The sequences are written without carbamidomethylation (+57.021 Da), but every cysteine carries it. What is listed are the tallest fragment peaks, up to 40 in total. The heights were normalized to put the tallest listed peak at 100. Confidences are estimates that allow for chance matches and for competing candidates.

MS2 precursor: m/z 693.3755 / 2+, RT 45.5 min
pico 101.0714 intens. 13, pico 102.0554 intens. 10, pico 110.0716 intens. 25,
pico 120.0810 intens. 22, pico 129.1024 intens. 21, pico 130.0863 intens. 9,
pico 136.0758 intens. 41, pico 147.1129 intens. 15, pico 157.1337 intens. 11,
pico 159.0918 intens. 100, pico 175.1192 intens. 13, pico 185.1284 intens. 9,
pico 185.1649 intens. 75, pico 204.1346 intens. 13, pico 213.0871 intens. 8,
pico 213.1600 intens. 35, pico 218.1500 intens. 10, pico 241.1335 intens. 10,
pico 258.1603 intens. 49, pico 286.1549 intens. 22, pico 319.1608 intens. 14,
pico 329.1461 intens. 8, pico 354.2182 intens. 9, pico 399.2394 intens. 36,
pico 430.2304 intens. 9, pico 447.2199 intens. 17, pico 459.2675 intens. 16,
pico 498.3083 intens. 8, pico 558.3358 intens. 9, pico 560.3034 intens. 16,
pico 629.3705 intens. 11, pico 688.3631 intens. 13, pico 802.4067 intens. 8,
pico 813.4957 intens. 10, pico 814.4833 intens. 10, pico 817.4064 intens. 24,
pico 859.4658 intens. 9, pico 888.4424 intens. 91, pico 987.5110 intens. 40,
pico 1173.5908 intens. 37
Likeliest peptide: VIWVAEQLQDGK
Confidence: near certain
Not ruled out: none close
Explained intensity: 73%; Backbone bonds with an ion: 10 of 11; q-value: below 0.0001; Order not fixed by the main ion series: V1-I2
Interpreted peaks:
147.1129: y1
204.1346: y2
319.1608: y3
447.2199: y4
560.3034: y5
688.3631: y6
817.4064: y7
888.4424: y8
987.5110: y9
1173.5908: y10
213.1600: b2
399.2394: b3
498.3083: b4
129.1024: y1-H2O
130.0863: y1-NH3
185.1649: a2
258.1603: WV-CO internal
286.1549: WV internal
329.1461: AEQ internal
101.0714: imm Q
102.0554: imm E
159.0918: imm W

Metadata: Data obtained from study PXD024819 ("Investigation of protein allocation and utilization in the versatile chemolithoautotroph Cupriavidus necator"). The specimen is from Cupriavidus necator H16. Sample conditions: strain: H16 (DSM 428); genome: GCA_000009285.2; material: whole cells; setting: chemostat steady state; medium: minimal medium, ammonium limitation (fructose carbon source); dilution rate: 0.20 per hour. The enzyme used for digestion was trypsin. The mass spectrometer used was Q Exactive HF, with HCD as the fragmentation method.